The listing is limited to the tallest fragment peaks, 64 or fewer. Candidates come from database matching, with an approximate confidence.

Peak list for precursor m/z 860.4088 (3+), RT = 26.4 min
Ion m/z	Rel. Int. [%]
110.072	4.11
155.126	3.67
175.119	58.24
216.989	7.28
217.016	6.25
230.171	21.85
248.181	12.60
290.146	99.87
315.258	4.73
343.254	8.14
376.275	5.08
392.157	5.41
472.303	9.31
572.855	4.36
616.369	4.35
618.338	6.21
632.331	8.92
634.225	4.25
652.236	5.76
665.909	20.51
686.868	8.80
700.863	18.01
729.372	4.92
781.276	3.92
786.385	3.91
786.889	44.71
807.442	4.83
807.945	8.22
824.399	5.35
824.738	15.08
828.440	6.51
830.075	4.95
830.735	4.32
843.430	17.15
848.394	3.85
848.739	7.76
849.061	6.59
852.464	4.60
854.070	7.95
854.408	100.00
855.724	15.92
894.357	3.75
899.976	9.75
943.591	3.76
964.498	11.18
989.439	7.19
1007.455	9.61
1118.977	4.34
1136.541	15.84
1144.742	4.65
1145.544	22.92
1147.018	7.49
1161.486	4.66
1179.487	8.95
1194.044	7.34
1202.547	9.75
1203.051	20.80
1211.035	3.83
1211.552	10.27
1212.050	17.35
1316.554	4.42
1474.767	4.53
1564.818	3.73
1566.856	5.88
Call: unidentified

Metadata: Species of origin: Rattus norvegicus. Sample details: material: adenohypophysis; multiplexed conditions: negative control and GnRH (gonadorelin) treated. Digestion protease: trypsin. Fragmentation: HCD; instrument: Q Exactive HF.